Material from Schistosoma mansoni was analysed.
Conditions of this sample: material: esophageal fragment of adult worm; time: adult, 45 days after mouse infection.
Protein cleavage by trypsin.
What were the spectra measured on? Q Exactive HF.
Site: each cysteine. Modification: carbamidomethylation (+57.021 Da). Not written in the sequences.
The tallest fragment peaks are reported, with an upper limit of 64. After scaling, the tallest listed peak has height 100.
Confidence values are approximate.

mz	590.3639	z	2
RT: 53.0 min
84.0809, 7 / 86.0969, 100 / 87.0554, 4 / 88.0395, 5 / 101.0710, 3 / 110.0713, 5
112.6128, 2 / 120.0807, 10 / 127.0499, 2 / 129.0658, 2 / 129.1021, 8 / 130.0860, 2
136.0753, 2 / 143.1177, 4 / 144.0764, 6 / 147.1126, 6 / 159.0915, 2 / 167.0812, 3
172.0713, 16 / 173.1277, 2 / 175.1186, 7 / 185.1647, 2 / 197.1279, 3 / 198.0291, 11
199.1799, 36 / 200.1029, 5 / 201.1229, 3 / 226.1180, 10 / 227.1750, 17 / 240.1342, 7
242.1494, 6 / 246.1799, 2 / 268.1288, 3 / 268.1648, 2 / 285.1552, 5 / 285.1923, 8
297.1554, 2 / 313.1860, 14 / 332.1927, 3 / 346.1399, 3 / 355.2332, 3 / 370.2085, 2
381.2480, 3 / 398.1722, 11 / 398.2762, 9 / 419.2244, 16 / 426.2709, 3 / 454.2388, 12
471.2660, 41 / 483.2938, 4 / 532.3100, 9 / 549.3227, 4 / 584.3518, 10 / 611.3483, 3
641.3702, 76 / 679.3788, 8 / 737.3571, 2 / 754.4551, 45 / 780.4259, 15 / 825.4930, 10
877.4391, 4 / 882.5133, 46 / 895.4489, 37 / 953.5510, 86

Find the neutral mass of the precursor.
1178.713 Da, found by subtracting 1.00728 from the m/z and multiplying the difference by 2.

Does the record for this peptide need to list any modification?
No reportable modification.

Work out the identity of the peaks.
175.1186 is y1, 471.2660 is y4, 584.3518 is y5, 641.3702 is y6, 754.4551 is y7, 825.4930 is y8, 882.5133 is y9, 953.5510 is y10, 227.1750 is b2, 355.2332 is b4, 426.2709 is b5, 454.2388 is y4-NH3, 199.1799 is a2, 398.2762 is a5, 129.0658 is internal AG, 200.1029 is internal QA, 226.1180 is internal PQ, 242.1494 is internal LAG, 268.1648 is internal GIP, 297.1554 is internal PQA, 313.1860 is internal LAGA, 381.2480 is internal IGIP, 86.0969 is Imm-L/I, 101.0710 is Imm-Q

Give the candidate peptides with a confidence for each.
LLAGAIGIPQAR (near certain, 99%)
Probably mixed in: NGLDTFLSGQK/2 at m/z 590.30, with 147.1126 is y1, 172.0713 is b2, 285.1552 is b3, 332.1927 is y3, 419.2244 is y4, 532.3100 is y5, 679.3788 is y6, 780.4259 is y7, 895.4489 is y8